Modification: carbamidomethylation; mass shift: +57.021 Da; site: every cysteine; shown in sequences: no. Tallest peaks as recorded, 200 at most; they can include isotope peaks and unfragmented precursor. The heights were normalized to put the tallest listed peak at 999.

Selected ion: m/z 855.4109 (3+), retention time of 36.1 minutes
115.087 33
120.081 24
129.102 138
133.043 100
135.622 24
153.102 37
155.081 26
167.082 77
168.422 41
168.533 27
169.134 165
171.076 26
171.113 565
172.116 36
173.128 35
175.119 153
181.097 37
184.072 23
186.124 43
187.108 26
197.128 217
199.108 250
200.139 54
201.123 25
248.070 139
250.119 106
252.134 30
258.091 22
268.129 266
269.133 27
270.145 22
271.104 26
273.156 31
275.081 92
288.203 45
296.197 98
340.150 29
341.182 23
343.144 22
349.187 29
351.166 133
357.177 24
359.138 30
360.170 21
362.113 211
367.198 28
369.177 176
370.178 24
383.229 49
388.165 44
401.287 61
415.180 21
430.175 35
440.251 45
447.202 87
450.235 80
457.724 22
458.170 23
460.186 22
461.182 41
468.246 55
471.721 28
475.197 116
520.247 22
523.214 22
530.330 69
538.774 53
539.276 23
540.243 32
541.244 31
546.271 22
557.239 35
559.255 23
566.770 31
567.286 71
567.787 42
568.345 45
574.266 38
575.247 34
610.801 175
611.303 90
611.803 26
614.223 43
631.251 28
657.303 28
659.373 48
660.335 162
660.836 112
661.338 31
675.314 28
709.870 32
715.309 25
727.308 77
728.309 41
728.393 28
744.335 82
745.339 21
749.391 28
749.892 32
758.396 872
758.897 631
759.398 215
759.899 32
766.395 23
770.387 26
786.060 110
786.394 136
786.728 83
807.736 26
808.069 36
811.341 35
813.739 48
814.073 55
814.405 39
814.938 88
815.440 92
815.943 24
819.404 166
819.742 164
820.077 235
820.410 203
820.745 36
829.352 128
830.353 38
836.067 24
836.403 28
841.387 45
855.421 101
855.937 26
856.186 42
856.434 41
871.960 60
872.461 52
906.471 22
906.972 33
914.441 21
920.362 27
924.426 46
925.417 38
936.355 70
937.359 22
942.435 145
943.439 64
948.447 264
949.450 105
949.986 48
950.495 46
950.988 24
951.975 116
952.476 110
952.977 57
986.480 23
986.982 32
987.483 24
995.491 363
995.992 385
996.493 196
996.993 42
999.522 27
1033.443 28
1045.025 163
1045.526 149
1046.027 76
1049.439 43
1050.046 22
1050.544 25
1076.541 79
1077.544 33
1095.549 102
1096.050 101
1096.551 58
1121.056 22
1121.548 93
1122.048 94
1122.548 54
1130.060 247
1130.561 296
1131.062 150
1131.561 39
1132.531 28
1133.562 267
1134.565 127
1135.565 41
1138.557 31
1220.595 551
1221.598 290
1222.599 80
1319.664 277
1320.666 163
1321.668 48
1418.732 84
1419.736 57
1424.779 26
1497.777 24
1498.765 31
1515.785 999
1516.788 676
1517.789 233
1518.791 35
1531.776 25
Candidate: TP(ox)CTVSCNIPVVSGKECEEIIR
Conf.: very low, 25%
Other possibilities: another sequence or form, medium, 75%
Peak assignments: 175.12 [y1] | 288.20 [y2] | 401.29 [y3] | 530.33 [y4] | 659.37 [y5] | 819.40 [y6] | 948.45 [y7] | 1076.54 [y8] | 538.77 [y8(2+)] | 1133.56 [y9] | 567.29 [y9(2+)] | 1220.60 [y10] | 610.80 [y10(2+)] | 1319.66 [y11] | 660.34 [y11(2+)] | 1418.73 [y12] | 709.87 [y12(2+)] | 1515.79 [y13] | 758.40 [y13(2+)] | 814.94 [y14(2+)] | 871.96 [y15(2+)] | 951.98 [y16(2+)] | 995.49 [y17(2+)] | 1045.03 [y18(2+)] | 1095.55 [y19(2+)] | 575.25 [b5] | 936.36 [b8] | 1049.44 [b9] | 1497.78 [y13-18] | 1498.77 [y13-17] | 749.39 [y13-18(2+)] | 986.48 [y17-18(2+)] | 986.98 [y17-17(2+)] | 458.17 [b4-18] | 557.24 [b5-18] | 187.11 [a2] | 169.13 [int(PV-28)] | 173.13 [int(TV-28)] | 186.12 [int(GK)] | 197.13 [int(PV)] | 201.12 [int(TV)] | 248.07 [int(SC)] | 273.16 [int(SGK)] | 275.08 [int(CN)] | 296.20 [int(PVV)] | 362.11 [int(SCN)] | 383.23 [int(PVVS)] | 388.17 [int(CNI)] | 440.25 [int(PVVSG)] | 461.18 [int(VSCN)] | 475.20 [int(SCNI)] | 568.35 [int(PVVSGK)] | 133.04 [imm(C(cam))] | 539.28 [y8(2+)+i] | 567.79 [y9(2+)+i] | 611.30 [y10(2+)+i] | 611.80 [y10(2+)+2i] | 660.84 [y11(2+)+i] | 661.34 [y11(2+)+2i] | 749.89 [y13-18(2+)+i] | 758.90 [y13(2+)+i] | 759.40 [y13(2+)+2i] | 759.90 [y13(2+)+3i] | 815.44 [y14(2+)+i] | 815.94 [y14(2+)+2i] | 872.46 [y15(2+)+i] | 937.36 [b8+i] | 949.45 [y7+i] | 952.48 [y16(2+)+i] | 952.98 [y16(2+)+2i] | 987.48 [y17-17(2+)+i] | 995.99 [y17(2+)+i] | 996.49 [y17(2+)+2i] | 996.99 [y17(2+)+3i] | 1045.53 [y18(2+)+i] | 1046.03 [y18(2+)+2i] | 1077.54 [y8+i] | 1096.05 [y19(2+)+i] | 1096.55 [y19(2+)+2i] | 1134.57 [y9+i] | 1135.57 [y9+2i] | 1221.60 [y10+i] | 1222.60 [y10+2i] | 1320.67 [y11+i] | 1321.67 [y11+2i] | 1419.74 [y12+i] | 1516.79 [y13+i] | 1517.79 [y13+2i] | 1518.79 [y13+3i]

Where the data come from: Taxonomy: Mus musculus. Proteins from plasma digested with trypsin, peptides fractionated offline (Dionex Ultimate 3000), separated by Easy-nLC 1200 and measured on Orbitrap Exploris 480 or Q Exactive HF; DDA library runs, DIA for samples. Sample details: material: blood plasma. Peptides were generated by digestion with trypsin. Acquired with HCD fragmentation.